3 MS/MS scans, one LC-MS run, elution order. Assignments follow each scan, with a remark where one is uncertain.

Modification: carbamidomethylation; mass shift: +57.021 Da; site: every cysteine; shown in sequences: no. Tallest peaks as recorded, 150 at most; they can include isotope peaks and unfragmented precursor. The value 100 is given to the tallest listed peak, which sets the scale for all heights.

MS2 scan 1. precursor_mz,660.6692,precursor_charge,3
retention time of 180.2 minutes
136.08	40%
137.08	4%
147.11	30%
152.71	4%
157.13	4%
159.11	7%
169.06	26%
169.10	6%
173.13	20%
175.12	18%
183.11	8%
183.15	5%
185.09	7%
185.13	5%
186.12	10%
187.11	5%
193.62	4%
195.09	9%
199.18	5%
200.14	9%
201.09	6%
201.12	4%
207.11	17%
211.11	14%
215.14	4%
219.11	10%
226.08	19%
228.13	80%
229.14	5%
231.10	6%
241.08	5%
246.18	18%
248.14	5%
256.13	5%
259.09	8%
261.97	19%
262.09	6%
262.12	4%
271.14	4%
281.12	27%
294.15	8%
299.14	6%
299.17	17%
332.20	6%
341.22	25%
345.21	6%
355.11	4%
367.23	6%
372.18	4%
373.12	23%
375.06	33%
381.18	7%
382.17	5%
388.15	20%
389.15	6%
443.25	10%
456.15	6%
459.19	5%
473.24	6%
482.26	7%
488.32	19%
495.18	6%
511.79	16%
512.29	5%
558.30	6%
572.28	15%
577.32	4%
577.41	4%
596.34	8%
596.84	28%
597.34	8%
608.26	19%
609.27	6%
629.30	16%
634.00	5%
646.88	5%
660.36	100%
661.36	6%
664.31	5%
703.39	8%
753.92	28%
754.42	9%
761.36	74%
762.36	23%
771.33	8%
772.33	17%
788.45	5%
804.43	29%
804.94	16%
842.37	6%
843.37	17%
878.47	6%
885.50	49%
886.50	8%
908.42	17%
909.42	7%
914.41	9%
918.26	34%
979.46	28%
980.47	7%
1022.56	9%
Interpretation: AN[Ammonia-loss]GM[Oxidation]TTNVGIHPSNVEIVK, probability 70%
Fragment annotation: 147.11: y1, 169.06: b2, 226.08: b3, 246.18: y2, 271.14: internal NVG, 281.12: internal PSN-H2O, 299.14: internal PSN, 355.11: b4-H2O, 373.12: b4, 443.25: y8^2+, 456.15: b5-H2O, 511.79: y9^2+, 512.29: y9^2+ 13C, 596.84: y11^2+, 703.39: y13^2+, 753.92: y14^2+, 754.42: y14^2+ 13C, 788.45: y7, 804.43: y15^2+, 885.50: y8, 886.50: y8 13C, 908.42: b18-H2O^2+, 1022.56: y9

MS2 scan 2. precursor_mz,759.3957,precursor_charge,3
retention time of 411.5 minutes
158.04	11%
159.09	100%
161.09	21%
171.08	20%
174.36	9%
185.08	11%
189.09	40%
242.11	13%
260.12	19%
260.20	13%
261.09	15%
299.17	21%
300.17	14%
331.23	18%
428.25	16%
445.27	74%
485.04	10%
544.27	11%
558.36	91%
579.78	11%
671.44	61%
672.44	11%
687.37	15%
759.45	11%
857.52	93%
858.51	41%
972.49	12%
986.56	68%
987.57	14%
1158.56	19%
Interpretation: TSAIKGEGLDDAMEWLINALK selected as M+1, probability 99%
Source protein: ADP-ribosylation factor-like protein 1 (TRIADDRAFT_51633, B3RK59) | Residues the ladder does not order: T1-S2, I4-E7, G8-D10, L20-K21
Fragment annotation: 159.09: imm W, 161.09: a2, 171.08: b2-H2O, 189.09: b2, 242.11: b3-H2O, 260.12: b3, 260.20: y2, 261.09: internal ME, 299.17: internal INA, 331.23: y3, 428.25: y4-NH3, 445.27: y4, 544.27: b11^2+, 558.36: y5, 579.78: b12^2+, 671.44: y6, 672.44: y6 13C, 687.37: b7, 857.52: y7, 972.49: b10, 986.56: y8, 1158.56: b12

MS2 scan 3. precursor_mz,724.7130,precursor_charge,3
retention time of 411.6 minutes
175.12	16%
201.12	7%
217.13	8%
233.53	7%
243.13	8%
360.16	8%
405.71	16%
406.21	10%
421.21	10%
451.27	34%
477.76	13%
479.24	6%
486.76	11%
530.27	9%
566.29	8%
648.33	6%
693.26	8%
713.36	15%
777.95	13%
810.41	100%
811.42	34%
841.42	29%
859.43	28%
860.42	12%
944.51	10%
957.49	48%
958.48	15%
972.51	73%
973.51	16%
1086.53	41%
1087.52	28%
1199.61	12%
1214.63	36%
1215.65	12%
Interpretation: RFPELESLIEFPFDYIR selected as M+1, probability 99%
Source protein: U4/U6 small nuclear ribonucleoprotein Prp31 (TRIADDRAFT_20768, B3RML9) | Residues the ladder does not order: R1-E4, L5-S7, Y15-I16
Fragment annotation: 175.12: y1, 201.12: internal SL, 243.13: internal EL, 360.16: internal PFD, 405.71: y6^2+, 406.21: y6^2+ 13C, 421.21: b7-H2O^2+, 451.27: y3, 477.76: b8-H2O^2+, 479.24: y7^2+, 486.76: b8^2+, 530.27: b4, 566.29: y4, 648.33: y10-NH3^2+, 713.36: y5, 810.41: y6, 811.42: y6 13C, 841.42: b7-H2O, 859.43: b7, 944.51: a8, 957.49: y7, 972.51: b8, 973.51: b8 13C, 1086.53: y8, 1199.61: y9, 1214.63: b10

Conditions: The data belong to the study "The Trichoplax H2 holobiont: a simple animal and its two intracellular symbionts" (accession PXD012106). Species sampled: Trichoplax sp. H2. Recorded for this sample: material: whole animals. Digested with trypsin. Setup: Q Exactive, HCD.